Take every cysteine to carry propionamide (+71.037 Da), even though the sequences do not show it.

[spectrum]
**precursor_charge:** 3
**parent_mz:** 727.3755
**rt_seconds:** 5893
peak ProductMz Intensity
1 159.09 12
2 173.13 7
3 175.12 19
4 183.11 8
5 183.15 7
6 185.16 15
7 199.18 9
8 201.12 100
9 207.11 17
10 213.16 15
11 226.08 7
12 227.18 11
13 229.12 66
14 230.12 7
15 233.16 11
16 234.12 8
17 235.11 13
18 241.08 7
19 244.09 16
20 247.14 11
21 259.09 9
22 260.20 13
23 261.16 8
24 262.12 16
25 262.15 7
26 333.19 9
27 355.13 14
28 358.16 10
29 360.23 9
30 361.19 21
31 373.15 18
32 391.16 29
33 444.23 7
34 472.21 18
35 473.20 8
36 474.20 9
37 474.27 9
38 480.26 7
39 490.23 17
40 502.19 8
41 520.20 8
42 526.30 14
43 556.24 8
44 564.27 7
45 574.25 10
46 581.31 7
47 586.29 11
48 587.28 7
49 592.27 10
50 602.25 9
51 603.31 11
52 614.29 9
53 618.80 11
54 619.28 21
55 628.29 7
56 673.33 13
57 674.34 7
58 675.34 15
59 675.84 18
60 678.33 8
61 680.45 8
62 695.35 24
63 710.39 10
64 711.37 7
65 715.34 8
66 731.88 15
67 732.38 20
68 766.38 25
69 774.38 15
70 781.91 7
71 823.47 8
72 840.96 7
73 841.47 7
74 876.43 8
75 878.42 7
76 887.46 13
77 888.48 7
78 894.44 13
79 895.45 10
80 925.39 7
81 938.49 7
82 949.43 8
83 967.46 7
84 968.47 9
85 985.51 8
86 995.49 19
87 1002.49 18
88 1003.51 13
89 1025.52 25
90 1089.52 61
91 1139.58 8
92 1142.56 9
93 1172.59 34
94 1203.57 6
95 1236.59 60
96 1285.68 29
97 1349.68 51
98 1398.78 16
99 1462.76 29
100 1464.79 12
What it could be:
1. VEENFVILFSDLTM[Oxidation]HELK - confident
Modified residues: oxidation on M14 | Calculated mass: 2179.0871 Da | Bond coverage: 12 of 17 | Source protein: Transcription elongation factor SPT5 (SUPT5H, O00267) | Taxon: Homo sapiens | Measured neutral mass: 2179.105 Da
Interpreted peaks: a2 201.12, b2 229.12, y9 1089.52, y10 1236.59, y11 1349.68, y10-64 1172.59, y11-64 1285.68, y12 1462.76, internal ENF 391.16, internal NFV 361.19, y12^2 isotope 732.38, internal ENF-18 373.15, y11^2 isotope 675.84, y8 1002.49, internal ENFV 490.23, y11^2 675.34, y6 774.38, y12^2 731.88, y4 526.30, y5 673.33, y2 260.20, y7 887.46, y10^2 618.80, b3 358.16, y6-64 710.39, internal FVI 360.23, internal NFVI 474.27, b5-17 602.25, internal EENF 520.20, y8-64 938.49

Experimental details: This one is from Homo sapiens. The sample was digested using trypsin. Instrument: Q Exactive HF, HCD.